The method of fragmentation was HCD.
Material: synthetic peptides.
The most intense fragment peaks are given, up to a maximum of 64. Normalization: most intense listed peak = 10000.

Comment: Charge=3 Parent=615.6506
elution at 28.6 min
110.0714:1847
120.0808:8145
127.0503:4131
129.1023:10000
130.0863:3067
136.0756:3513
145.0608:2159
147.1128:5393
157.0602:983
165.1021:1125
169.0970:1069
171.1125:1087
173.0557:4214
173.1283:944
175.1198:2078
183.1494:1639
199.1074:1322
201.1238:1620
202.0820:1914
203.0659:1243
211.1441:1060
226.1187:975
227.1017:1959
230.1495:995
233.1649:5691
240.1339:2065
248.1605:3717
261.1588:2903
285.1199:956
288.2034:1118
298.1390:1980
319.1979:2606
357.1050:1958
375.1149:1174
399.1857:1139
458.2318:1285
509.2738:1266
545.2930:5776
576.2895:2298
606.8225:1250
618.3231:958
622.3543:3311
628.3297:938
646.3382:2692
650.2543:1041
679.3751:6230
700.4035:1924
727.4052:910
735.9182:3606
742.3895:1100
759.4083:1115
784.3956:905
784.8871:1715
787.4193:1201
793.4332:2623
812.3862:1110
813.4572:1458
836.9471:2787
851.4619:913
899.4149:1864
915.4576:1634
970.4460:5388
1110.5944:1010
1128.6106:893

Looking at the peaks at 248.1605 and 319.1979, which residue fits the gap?
Delta = 71.0374; match: alanine (A) (residue mass 71.0371).

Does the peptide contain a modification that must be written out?
No, there is none to report.

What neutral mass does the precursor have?
1843.930 Da, which is the difference m/z − 1.00728 multiplied by 3.

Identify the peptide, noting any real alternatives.
GDSDLNSQRILTPEATK (prob. 0.99)

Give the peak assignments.
129.1023 → y1-18
130.0863 → y1-17
145.0608 → a2
147.1128 → y1
173.0557 → b2
230.1495 → y2-18
248.1605 → y2
298.1390 → internal PEA
319.1979 → y3
357.1050 → b4-18
375.1149 → b4
399.1857 → internal TPEA
545.2930 → y5
622.3543 → y11(2+)
628.3297 → y6-18
646.3382 → y6
679.3751 → y12(2+)
727.4052 → y13-17(2+)
735.9182 → y13(2+)
793.4332 → y14(2+)
836.9471 → y15(2+)